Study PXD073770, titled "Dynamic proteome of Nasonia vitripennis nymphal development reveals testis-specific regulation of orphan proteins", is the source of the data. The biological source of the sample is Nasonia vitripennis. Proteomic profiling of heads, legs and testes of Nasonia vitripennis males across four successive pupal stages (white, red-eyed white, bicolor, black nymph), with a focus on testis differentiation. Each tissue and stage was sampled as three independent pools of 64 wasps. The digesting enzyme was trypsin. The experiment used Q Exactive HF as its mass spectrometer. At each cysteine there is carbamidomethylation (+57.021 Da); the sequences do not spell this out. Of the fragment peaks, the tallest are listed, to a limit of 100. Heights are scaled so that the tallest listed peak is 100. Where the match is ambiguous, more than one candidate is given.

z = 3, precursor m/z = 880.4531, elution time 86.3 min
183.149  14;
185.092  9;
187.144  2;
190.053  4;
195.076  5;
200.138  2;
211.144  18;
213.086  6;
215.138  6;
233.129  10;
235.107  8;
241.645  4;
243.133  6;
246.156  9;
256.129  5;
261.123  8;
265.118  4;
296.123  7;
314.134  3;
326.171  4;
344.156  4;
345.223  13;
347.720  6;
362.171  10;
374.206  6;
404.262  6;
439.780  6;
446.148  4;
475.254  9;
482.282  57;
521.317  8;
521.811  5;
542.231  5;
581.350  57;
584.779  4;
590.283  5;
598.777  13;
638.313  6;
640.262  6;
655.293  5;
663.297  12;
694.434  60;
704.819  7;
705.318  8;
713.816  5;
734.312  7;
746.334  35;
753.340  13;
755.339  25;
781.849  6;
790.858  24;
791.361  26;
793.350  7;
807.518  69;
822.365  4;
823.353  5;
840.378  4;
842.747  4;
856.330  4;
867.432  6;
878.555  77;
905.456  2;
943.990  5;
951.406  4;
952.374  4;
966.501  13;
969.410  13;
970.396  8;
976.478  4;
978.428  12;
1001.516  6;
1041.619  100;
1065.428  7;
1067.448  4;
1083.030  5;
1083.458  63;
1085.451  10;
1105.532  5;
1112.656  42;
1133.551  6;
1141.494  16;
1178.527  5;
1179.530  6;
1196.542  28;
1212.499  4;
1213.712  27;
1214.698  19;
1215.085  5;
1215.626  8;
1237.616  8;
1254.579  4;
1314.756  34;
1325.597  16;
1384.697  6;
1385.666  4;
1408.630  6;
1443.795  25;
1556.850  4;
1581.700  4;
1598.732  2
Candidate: LPYTYDSENIETTAYALLVHVAR
Est. probability: 50%
Close rivals: PLYTYDSENIETTAYALLVHVAR, probability 50%
Observed mass: 2638.337 Da
Peak annotations for the leading candidate:
1041.619 y9+
878.555 y8+
807.518 y7+
1083.458 b9+
694.434 y6+
482.282 y4+
581.350 y5+
1112.656 y10+
1314.756 y12+
1196.542 b10+
1213.712 y11+
1443.795 y13+
211.144 b2+
1325.597 b11+
183.149 a2+
969.410 b8+
753.340 b6+
345.223 y3+
233.129 y4-NH3++
362.171 int PYT
246.156 y2+
475.254 b4+
261.123 int PY
521.317 y9++
235.107 int AY
640.262 int PYTYD
404.262 y7++
243.133 int IE
1179.530 b10-NH3+
1408.630 b12-H2O+
374.206 b3+
215.138 int IE-CO
1133.551 y20++
638.313 b5+
1001.516 y18++
439.780 y8++
347.720 y6++
1215.085 y21++
1083.030 y19++
943.990 y17++
1178.527 b10-H2O+
446.148 int DSEN
241.645 y4++
840.378 b7+
951.406 b8-H2O+
822.365 b7-H2O+
1556.850 y14+
1581.700 b14-NH3+
265.118 int YT
1598.732 b14+